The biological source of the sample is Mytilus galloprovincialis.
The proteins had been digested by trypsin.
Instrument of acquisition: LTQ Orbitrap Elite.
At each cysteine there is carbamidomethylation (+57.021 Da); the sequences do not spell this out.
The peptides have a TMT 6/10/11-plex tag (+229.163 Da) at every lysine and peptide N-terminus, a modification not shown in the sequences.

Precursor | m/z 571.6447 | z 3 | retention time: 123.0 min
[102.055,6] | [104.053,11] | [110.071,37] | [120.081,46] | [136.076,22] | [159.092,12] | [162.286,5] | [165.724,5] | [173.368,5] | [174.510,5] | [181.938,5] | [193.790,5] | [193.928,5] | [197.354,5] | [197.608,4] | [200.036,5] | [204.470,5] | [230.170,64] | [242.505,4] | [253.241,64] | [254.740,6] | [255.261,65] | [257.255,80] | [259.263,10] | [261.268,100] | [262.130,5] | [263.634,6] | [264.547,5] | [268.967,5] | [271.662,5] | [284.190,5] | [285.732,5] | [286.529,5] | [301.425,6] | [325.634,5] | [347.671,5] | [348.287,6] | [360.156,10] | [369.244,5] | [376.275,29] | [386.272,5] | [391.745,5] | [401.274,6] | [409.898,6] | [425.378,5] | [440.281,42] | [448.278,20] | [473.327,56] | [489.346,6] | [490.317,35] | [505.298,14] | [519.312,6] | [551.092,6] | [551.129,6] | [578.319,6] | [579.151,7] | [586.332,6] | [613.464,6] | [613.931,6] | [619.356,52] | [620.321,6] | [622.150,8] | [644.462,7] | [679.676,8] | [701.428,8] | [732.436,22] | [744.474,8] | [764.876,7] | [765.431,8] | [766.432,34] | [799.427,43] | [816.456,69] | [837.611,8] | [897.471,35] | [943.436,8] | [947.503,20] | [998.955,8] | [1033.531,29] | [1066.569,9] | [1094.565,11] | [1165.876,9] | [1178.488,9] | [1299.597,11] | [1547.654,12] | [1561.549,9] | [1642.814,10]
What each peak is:
y1 +K	376.275
y2 +N	490.317
y3 +E	619.356
y4 +F	766.432
y5 +M	897.471
b1 +R	386.272
b4 +APF	701.428
b5 +D	816.456
b6 +M	947.503
b7 +F	1094.565
b2-NH3	440.281
b5-NH3	799.427
a7	1066.569
int. PFD	360.156
imm E	102.055
imm M	104.053
imm F	120.081
cleaved tag	230.170
Candidate sequences:
- RAPFDMFENK	0.99
Modified residues: only the fixed ones | Chemical formula: C72[13C]8H123N17[15N]2O20S | Theoretical neutral mass: 1711.9122 Da | Precursor mass error: +0.1 ppm | Backbone bonds with an ion: 7 of 9 | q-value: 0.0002 | Precursor neutral mass: 1711.912 Da | Residues whose order the peaks leave open: A2-F4